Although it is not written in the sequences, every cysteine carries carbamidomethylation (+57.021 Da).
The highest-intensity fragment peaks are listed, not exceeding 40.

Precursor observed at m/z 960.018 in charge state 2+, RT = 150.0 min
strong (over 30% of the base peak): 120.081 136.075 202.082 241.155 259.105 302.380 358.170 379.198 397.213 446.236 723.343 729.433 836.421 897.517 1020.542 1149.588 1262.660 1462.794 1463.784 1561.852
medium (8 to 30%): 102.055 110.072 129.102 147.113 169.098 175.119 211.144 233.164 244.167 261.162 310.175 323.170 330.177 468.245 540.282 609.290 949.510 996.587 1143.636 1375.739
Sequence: NSGVVSLIEALLNYPSSR (99%)
Calculated mass: 1918.0160 Da
Explained intensity: 54%
Bond coverage: 14 of 17
Protein's organism: Mus musculus
Precursor neutral mass: 1918.021 Da
Stretches of unproven order: N1-S2, P15-S17
What each peak is: [(136.08, "imm Y"), (259.11, "b3"), (358.17, "b4"), (202.08, "b2"), (1149.59, "y10"), (446.24, "y4"), (1463.78, "y13 isotope"), (836.42, "y7"), (1462.79, "y13"), (1262.66, "y11"), (1020.54, "y9"), (723.34, "y6"), (1561.85, "y14"), (949.51, "y8"), (175.12, "y1"), (609.29, "y5"), (102.06, "imm E"), (1375.74, "y12"), (330.18, "a4")]

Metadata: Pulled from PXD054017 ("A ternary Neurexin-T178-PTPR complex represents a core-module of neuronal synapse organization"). Species in the dataset: Mus musculus and Rattus norvegicus. The proteins were cleaved with trypsin. Fragmentation | HCD.